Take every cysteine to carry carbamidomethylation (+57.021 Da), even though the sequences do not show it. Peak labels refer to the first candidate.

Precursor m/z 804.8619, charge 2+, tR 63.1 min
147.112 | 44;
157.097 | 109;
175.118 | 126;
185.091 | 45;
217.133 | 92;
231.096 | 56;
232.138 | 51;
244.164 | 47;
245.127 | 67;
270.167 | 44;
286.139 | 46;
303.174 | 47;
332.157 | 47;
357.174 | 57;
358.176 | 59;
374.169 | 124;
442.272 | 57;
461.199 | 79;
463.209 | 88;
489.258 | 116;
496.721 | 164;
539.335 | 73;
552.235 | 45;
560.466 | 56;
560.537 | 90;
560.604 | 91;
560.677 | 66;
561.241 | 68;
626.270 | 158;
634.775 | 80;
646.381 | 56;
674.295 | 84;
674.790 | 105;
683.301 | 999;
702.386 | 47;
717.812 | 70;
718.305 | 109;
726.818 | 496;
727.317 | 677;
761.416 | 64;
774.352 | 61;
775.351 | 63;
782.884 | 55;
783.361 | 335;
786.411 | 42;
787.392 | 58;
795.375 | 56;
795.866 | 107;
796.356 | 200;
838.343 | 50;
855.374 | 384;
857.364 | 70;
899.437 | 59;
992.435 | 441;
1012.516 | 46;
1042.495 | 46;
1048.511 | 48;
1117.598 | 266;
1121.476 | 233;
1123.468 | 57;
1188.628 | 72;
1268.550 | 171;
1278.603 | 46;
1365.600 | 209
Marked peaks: {"683.30": "y10^2+", "727.32": "y5", "726.82": "y11^2+", "992.44": "y7", "855.37": "y6", "1121.48": "y8", "1365.60": "y10", "796.36": "parent-NH3^2+", "1268.55": "y9", "496.72": "y7^2+", "626.27": "y4", "175.12": "y1", "374.17": "internal-PFE", "718.31": "y11-NH3^2+", "157.10": "b1", "674.79": "y10-NH3^2+", "217.13": "internal-PF-CO", "463.21": "y3", "674.30": "y10-H2O^2+", "634.78": "y9^2+", "461.20": "internal-SPFE", "717.81": "b11^2+", "561.24": "y8^2+", "245.13": "internal-PF", "838.34": "y6-NH3", "332.16": "internal-SPF", "303.17": "y2", "552.24": "y8-H2O^2+", "185.09": "internal-SP"}
Proposed peptide: (+43.01)-ISPFEHQTYCQR
Estimated probability: 0.99
Modified residues: carbamylation on the N-terminus | Molecular formula: C69H101N21O22S | Theoretical neutral mass: 1607.7151 Da | Error: -3.6 ppm | Matched intensity: 68% | Neutral mass: 1607.709 Da | Residues whose order the peaks leave open: none

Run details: Sample from Homo sapiens. Recorded for this sample: strain: NB4; material: cells; medium: RPMI-1640; method: label-free nanoLC-MS/MS, Q Exactive, Top10 HCD. Proteins were subjected to digestion with trypsin. The data were collected using HCD fragmentation.